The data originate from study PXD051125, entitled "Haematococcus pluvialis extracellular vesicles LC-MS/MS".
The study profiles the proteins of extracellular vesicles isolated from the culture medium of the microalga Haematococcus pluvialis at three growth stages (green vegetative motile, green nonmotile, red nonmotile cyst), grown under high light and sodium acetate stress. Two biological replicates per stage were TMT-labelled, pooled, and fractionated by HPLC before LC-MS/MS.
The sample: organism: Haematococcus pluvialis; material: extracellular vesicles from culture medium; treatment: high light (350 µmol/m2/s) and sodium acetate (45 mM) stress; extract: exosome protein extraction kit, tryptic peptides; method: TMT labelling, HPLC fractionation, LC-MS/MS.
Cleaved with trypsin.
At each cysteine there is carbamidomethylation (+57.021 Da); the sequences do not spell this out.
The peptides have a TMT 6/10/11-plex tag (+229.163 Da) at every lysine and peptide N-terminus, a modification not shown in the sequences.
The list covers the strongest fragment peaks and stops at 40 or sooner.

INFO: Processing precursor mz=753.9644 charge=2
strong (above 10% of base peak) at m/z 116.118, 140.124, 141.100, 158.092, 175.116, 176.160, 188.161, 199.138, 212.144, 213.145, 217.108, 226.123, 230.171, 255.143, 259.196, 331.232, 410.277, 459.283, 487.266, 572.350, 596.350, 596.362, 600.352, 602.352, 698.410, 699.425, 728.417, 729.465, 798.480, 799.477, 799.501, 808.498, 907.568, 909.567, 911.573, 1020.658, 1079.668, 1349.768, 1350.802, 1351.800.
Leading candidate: GAELVVIPAGVPR
P(correct): 99%
PTMs: only the fixed ones; Calculated monoisotopic mass: 1505.9133 Da; Precursor error: +0.7 ppm; Matched intensity: 56%; Cleavages seen: 7 of 12; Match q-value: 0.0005; Protein: malate dehydrogenase (HaLaN_13211, A0A699ZBT6); Residues: 73-85; Observed mass: 1505.914 Da
Annotated peaks: 158.092 (y1-NH3), 175.116 (y1), 230.171 (whole tag), 255.143 (y2-NH3), 259.196 (a1), 459.283 (a3), 487.266 (b3), 596.350 (y6), 600.352 (b4), 602.352 (y12-NH3²⁺), 699.425 (b5), 798.480 (b6), 808.498 (y8), 907.568 (y9), 911.573 (b7), 1020.658 (y10), 1079.668 (b9)